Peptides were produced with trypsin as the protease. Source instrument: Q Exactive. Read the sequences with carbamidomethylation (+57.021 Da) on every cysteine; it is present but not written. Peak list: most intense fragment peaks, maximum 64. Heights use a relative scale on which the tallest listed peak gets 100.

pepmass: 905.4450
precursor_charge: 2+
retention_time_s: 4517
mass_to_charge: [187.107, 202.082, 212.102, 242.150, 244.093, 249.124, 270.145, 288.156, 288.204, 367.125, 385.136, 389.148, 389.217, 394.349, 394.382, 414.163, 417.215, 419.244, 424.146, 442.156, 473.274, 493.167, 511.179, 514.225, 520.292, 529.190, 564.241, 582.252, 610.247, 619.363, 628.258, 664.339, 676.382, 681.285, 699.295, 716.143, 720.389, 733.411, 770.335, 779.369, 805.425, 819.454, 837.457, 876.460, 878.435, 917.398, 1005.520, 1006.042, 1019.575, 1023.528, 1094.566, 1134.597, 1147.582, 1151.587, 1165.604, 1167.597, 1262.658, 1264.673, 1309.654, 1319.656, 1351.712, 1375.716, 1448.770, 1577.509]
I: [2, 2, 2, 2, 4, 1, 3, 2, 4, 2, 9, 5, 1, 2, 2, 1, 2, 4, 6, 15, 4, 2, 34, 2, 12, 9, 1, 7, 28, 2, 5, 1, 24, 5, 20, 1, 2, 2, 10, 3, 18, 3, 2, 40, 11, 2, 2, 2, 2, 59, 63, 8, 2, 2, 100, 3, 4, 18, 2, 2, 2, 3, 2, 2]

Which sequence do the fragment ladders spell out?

A precursor at m/z 905.4450 with charge 2+ means a neutral mass of 1808.875 Da.

For the y series, read from the C-terminus and start from water plus a proton (19.018):
y2 288.204: +269.186 = a mass that would fit L/I + R
y3 419.244: +131.040 = M
y4 520.292: +101.048 = T
y5 619.363: +99.071 = V
y6 676.382: +57.019 = G
y7 805.425: +129.043 = E
y8 876.460: +71.035 = A
y9 1023.528: +147.068 = F
y10 1094.566: +71.038 = A
y11 1165.604: +71.038 = A
y12 1264.673: +99.069 = V
y13 1351.712: +87.039 = S
Delta (MH+ - last y): 458.17 = a gap, not read here

So far the sequence reads [458.17 Da]SVAAFAEGVTM[269.186 Da], with masses in place of the unread parts.

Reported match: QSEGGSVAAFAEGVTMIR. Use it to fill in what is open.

The gap of 458.17 is QSEGG, calculated 458.176.
The gap of 269.186 is IR, calculated 269.185.
Whole peptide: calculated 1808.873 Da, measured 1808.875.

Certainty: 0.99
Annotation: 187.107 internal-SV, 202.082 internal-GGS, 242.150 internal-VAA, 244.093 internal-EGG, 288.204 y(2), 385.136 b(4)-NH3, 389.217 internal-VAAF, 419.244 y(3), 442.156 b(5)-NH3, 520.292 y(4), 529.190 b(6)-NH3, 619.363 y(5), 628.258 b(7)-NH3, 676.382 y(6), 699.295 b(8)-NH3, 770.335 b(9)-NH3, 805.425 y(7), 876.460 y(8), 917.398 b(10)-NH3, 1005.520 y(9)-H2O, 1023.528 y(9), 1094.566 y(10), 1165.604 y(11), 1264.673 y(12), 1351.712 y(13)